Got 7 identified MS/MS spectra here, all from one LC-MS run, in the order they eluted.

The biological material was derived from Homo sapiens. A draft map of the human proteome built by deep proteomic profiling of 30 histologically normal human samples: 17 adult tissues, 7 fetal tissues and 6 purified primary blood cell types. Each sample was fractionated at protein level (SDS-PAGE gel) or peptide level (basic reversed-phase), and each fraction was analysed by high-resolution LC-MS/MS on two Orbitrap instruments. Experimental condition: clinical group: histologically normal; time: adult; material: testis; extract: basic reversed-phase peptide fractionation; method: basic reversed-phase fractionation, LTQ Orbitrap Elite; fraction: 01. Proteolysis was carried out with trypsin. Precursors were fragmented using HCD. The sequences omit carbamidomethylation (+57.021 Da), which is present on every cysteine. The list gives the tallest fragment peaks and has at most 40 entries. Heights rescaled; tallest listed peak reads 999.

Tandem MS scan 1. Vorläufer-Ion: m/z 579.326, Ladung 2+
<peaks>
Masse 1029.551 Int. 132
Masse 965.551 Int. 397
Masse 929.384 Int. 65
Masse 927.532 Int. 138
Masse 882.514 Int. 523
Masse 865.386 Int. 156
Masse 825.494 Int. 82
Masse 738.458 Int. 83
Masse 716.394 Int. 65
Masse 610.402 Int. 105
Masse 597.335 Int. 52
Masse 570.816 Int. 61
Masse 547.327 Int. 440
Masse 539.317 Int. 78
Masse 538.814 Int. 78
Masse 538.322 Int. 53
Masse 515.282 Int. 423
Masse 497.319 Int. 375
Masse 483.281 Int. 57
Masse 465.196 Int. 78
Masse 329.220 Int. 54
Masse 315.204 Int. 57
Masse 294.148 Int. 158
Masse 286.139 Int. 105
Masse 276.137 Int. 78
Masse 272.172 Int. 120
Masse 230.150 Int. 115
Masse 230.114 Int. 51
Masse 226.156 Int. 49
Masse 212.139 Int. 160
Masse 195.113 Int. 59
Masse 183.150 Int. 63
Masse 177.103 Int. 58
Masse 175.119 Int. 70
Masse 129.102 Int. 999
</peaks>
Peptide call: KM(+15.99)GSQLPKPR (prob. 0.99)
Modifications: oxidation on M2
Protein match: Fetal and adult testis-expressed transcript protein (FATE1, Q969F0)
Position in protein: 77-86
Peak identities:
mz,ion
175.119,y1
272.172,y2
497.319,y4
610.402,y5
738.458,y6
825.494,y7
882.514,y8
1029.551,y9
515.282,y9^2+
276.137,b2
965.551,y9-CH4SO
483.281,y9-CH4SO^2+
212.139,b2-CH4SO
597.335,b6-CH4SO
547.327,p-CH4SO^2+
570.816,p-NH3^2+

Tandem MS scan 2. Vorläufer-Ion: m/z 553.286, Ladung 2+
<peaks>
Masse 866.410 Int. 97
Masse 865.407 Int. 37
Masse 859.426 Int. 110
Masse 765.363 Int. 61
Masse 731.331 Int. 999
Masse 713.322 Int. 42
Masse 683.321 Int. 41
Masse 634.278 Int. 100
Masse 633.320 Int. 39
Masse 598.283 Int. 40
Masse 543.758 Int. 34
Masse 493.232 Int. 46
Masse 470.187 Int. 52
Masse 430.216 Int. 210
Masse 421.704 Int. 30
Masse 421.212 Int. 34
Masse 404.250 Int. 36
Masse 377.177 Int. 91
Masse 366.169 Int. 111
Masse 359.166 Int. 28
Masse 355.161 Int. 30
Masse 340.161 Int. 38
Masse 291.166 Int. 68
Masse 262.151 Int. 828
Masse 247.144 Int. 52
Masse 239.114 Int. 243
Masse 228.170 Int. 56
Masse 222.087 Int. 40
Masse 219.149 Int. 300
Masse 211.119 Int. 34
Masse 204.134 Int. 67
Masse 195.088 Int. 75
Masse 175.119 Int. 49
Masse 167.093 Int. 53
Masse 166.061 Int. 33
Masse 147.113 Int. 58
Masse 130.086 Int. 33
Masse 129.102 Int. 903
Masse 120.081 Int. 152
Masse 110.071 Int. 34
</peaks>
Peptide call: FVKPGAEN(+0.98)SR (prob. 0.99)
Modifications: deamidation on N8
Protein match: Sterol carrier protein 2 (SCP2, P22307)
Position in protein: 24-33
Peak identities:
mz,ion
175.119,y1
262.151,y2
377.177,y3
634.278,y6
731.331,y7
366.169,y7^2+
859.426,y8
430.216,y8^2+
247.144,b2
359.166,y3-H2O
713.322,y7-H2O
421.212,y8-H2O^2+
421.704,y8-NH3^2+
219.149,a2
228.170,internal VK
355.161,internal PGAE
470.187,internal PGAEN(+0.98)
120.081,imm(F)

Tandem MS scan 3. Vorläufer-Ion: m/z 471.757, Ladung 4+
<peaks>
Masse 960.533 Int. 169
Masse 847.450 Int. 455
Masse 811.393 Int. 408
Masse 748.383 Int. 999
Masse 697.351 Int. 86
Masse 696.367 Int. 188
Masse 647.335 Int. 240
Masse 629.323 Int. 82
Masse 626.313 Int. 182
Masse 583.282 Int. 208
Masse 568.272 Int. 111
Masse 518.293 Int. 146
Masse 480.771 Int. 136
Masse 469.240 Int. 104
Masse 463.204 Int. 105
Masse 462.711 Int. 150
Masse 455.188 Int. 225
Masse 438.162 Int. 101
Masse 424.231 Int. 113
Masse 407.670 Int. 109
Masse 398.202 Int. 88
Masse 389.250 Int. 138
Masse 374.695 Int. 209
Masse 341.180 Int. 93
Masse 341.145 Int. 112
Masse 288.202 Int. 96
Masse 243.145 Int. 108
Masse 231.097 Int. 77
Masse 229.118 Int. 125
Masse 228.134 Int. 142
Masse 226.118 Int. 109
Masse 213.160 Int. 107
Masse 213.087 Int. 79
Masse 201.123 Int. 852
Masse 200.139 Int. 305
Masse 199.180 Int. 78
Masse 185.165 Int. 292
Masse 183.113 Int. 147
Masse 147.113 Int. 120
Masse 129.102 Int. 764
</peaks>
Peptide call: DLKPN(+0.98)GANILVTEENKK (prob. 0.98)
Modifications: deamidation on N5
Protein match: E3 ubiquitin-protein ligase HUWE1 (HUWE1, Q7Z6Z7)
Position in protein: 4188-4204
Peak identities:
mz,ion
147.113,y1
389.250,y3
518.293,y4
647.335,y5
748.383,y6
374.695,y6^2+
847.450,y7
424.231,y7^2+
960.533,y8
480.771,y8^2+
229.118,b2
626.313,b6
697.351,b7
811.393,b8
129.102,y1-H2O
629.323,y5-H2O
201.123,a2
185.165,internal LV-CO
200.139,internal NI-CO
213.087,internal PN(+0.98)
213.160,internal LV
228.134,internal NI
231.097,internal TE
243.145,internal NK
341.145,internal PN(+0.98)GA
341.180,internal KPN(+0.98)
398.202,internal KPN(+0.98)G
455.188,internal PN(+0.98)GAN
568.272,internal PN(+0.98)GANI

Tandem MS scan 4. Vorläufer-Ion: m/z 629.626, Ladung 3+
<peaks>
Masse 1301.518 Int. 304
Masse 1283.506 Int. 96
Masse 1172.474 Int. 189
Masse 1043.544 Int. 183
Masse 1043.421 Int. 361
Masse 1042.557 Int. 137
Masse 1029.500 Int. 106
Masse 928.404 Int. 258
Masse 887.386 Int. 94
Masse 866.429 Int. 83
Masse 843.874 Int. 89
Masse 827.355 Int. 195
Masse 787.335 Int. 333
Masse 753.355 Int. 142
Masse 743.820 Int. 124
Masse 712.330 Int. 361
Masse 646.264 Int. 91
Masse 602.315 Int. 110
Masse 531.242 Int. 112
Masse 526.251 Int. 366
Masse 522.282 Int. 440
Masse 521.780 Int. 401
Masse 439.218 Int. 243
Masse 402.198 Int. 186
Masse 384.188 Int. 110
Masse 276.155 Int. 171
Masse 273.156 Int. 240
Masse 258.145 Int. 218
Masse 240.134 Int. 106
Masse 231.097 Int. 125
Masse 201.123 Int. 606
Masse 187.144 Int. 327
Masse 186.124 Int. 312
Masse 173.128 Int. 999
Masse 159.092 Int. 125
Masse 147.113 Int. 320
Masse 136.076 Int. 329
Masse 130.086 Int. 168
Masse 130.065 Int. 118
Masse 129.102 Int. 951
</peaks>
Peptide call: ISISGKEEN(+0.98)TDWSYEK (prob. 0.99)
Modifications: deamidation on N9
Protein match: Beta-defensin 119 (DEFB119, Q8N690)
Position in protein: 63-78
Peak identities:
mz,ion
147.113,y1
276.155,y2
439.218,y3
526.251,y4
712.330,y5
827.355,y6
928.404,y7
1043.421,y8
1172.474,y9
1301.518,y10
743.820,y12^2+
787.335,y13^2+
843.874,y14^2+
887.386,y15^2+
201.123,b2
129.102,y1-H2O
130.086,y1-NH3
258.145,y2-H2O
1283.506,y10-H2O
173.128,a2
186.124,internal GK
273.156,internal SGK
402.198,internal SGKE
136.076,imm(Y)
159.092,imm(W)

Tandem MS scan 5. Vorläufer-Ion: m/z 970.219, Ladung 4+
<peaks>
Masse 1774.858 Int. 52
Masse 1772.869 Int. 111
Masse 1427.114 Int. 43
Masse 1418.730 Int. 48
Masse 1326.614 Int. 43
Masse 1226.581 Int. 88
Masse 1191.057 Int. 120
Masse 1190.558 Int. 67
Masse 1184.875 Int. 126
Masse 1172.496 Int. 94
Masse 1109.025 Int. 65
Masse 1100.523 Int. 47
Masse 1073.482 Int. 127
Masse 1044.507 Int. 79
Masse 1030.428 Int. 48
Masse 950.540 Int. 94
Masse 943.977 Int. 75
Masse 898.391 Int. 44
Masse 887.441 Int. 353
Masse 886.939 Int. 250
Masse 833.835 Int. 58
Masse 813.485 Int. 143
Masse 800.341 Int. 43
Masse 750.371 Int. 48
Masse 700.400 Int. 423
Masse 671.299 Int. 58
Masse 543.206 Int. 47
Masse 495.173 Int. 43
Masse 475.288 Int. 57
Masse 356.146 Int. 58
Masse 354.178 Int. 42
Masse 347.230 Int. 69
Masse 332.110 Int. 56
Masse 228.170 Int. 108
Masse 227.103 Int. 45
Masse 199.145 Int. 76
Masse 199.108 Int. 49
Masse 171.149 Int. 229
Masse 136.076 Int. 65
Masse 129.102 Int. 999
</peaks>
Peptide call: VVKPESNDKETEAAYESDIPEELCGHHLPQQSLK (prob. 0.90)
Modifications: only the fixed ones
Protein match: DIS3-like exonuclease 2 (DIS3L2, Q8IYB7)
Position in protein: 123-156
Peak identities:
mz,ion
347.230,y3
475.288,y4
700.400,y6
813.485,y7
950.540,y8
1772.869,y15
886.939,y15^2+
1044.507,y18^2+
1109.025,y19^2+
1190.558,y20^2+
199.145,b2
129.102,y1-H2O
1100.523,y19-NH3^2+
171.149,a2
332.110,internal ESD
354.178,internal PQQ
356.146,internal PEE
495.173,internal YESD
543.206,internal PESND
671.299,internal PESNDK
136.076,imm(Y)
887.441,y15^2+ M+1
1191.057,y20^2+ M+1

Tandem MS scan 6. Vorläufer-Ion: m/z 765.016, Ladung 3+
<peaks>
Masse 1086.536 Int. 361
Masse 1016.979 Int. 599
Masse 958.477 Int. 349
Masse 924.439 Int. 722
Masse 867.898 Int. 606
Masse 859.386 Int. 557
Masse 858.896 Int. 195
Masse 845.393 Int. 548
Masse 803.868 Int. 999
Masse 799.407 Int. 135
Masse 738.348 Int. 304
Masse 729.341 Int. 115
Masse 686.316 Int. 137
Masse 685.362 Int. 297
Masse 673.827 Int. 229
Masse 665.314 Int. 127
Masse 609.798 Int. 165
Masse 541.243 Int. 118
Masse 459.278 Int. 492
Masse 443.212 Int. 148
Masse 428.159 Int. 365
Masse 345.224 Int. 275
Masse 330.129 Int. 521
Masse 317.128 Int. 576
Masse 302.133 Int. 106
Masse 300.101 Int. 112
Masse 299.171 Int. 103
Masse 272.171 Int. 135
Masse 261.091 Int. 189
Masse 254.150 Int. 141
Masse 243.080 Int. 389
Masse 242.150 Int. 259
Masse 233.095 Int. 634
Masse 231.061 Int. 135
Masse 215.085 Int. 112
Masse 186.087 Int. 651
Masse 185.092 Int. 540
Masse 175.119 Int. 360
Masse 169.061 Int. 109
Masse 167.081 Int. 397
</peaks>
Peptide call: EMGQLQMEQCELLEDQRR (prob. 0.99)
Modifications: only the fixed ones
Protein match: Coiled-coil domain-containing protein 136 (CCDC136, Q96JN2)
Position in protein: 556-573
Peak identities:
mz,ion
175.119,y1
459.278,y3
609.798,y9^2+
673.827,y10^2+
738.348,y11^2+
803.868,y12^2+
867.898,y13^2+
924.439,y14^2+
1016.979,y16^2+
261.091,b2
686.316,y5-NH3
799.407,y6-NH3
665.314,y10-NH3^2+
729.341,y11-H2O^2+
858.896,y13-H2O^2+
859.386,y13-NH3^2+
243.080,b2-H2O
300.101,b3-H2O
428.159,b4-H2O
541.243,b5-H2O
233.095,a2
186.087,internal GQ
242.150,internal QL
299.171,internal GQL
317.128,internal MGQ

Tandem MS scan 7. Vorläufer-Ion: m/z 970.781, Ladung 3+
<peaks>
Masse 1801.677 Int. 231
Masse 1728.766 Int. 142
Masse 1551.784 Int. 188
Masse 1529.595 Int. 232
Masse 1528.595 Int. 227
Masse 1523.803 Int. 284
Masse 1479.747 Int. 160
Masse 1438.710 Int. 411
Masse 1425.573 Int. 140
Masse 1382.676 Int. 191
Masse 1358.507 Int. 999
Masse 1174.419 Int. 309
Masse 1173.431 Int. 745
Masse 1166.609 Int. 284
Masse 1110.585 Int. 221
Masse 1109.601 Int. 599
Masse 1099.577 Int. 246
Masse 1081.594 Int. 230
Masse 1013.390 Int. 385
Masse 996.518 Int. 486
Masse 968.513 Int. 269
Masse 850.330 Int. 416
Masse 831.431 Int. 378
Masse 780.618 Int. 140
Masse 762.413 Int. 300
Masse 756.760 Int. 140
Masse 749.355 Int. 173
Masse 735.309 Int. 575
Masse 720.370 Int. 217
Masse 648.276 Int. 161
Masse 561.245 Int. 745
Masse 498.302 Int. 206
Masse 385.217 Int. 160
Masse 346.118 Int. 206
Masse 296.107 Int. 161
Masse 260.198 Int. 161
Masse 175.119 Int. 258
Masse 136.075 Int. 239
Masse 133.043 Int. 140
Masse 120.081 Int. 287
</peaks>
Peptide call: RLDLTYSFLGSQGIGQCYDSSPCER via the M+1 peak (prob. 0.90)
Modifications: only the fixed ones
Protein match: Basement membrane-specific heparan sulfate proteoglycan core protein (HSPG2, P98160)
Position in protein: 4086-4110
Peak identities:
mz,ion
175.119,y1
561.245,y4
648.276,y5
735.309,y6
850.330,y7
1013.390,y8
1173.431,y9
1358.507,y11
1528.595,y13
385.217,b3
498.302,b4
762.413,b6
996.518,b8
1109.601,b9
1166.609,b10
1438.710,b13
831.431,b7-H2O
968.513,a8
346.118,internal GQC
120.081,imm(F)
133.043,imm(C(cam))
136.075,imm(Y)
1529.595,y13 M+1